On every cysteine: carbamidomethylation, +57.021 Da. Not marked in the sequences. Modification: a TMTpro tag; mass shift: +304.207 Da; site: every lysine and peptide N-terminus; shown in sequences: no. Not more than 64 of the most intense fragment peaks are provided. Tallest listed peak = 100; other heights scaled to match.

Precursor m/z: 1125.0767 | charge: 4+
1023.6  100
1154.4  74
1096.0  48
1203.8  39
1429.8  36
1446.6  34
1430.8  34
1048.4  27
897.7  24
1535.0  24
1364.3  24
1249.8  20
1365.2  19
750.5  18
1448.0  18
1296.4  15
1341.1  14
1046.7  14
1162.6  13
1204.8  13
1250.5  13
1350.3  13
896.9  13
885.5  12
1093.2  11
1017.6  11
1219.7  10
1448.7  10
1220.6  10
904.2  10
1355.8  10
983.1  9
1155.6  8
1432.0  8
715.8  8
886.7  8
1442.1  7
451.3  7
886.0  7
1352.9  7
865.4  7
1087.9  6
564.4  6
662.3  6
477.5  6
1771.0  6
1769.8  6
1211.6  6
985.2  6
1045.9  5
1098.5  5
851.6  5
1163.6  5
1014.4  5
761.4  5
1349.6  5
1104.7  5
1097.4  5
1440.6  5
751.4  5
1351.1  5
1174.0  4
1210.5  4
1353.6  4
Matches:
  ATPYNYPVPVRDDGN[Deamidated]MPDVPSHPQDPLGPSLDWLK	more likely than not, 75%
Neutral mass: 4496.278 Da
Interpreted peaks: 1023.6 = b25+++; 1154.4 = b18++; 1096.0 = y17++; 1203.8 = b19++; 1429.8 = y10; 1430.8 = y10 isotope; 1048.4 = b16++ or y6-NH3; 1535.0 = b25++; 750.5 = y3; 1296.4 = b21++; 1341.1 = y33+++; 1162.6 = y7; 896.9 = b13++; 885.5 = y13++; 1219.7 = y8; 1220.6 = y8 isotope; 1355.8 = b22-H2O++; 983.1 = b15++; 451.3 = y1; 865.4 = y4; 564.4 = y2; 477.5 = b2; 1771.0 = y13 isotope; 1769.8 = y13; 985.2 = b24+++; 1045.9 = y16++; 851.6 = b5; 1163.6 = y7 isotope; 1014.4 = b6; 751.4 = y3 isotope; 1174.0 = b30+++; 1210.5 = b8

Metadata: The biological material was derived from Mus musculus. Recorded for this sample: material: retina; mixed conditions: nine mouse strains at 4, 12 and 18 months, both sexes, plus pooled carrier channel. Digestion: trypsin. Instrument: Orbitrap Eclipse (fragmentation by CID). Fragments were measured at unit resolution, so match them within 0.5 m/z.